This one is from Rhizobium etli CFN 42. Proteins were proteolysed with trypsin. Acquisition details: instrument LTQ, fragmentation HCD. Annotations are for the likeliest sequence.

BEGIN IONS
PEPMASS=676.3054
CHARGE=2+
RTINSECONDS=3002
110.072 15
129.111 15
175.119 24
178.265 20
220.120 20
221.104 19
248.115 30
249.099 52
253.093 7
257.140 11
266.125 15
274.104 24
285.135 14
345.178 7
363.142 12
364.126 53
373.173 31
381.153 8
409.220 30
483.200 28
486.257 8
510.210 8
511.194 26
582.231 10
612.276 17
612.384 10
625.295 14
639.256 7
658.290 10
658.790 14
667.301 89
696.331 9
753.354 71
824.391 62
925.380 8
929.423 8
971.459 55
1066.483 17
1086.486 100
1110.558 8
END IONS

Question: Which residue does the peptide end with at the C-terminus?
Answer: Arginine, written R.

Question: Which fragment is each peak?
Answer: y_1 +R at 175.119 | y_3 +AY at 409.220 | y_5 +TD at 625.295 | y_6 +A at 696.331 | y_7 +G at 753.354 | y_8 +A at 824.391 | y_9 +F at 971.459 | y_10 +D at 1086.486 | y_11^2 +H at 612.276 | b_2 +QH at 266.125 | b_3 +D at 381.153 | b_2-18 at 248.115 | b_2-17 at 249.099 | b_3-18 at 363.142 | b_3-17 at 364.126 | b_4-18 at 510.210 | b_4-17 at 511.194 | b_5-17 at 582.231 | b_6-17 at 639.256 | b_9-18 at 925.380 | p-18^2 at 667.301 | HD internal at 253.093 | imm(H) at 110.072

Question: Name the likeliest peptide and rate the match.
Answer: QHDFAGATDAYR
Estimated confidence: high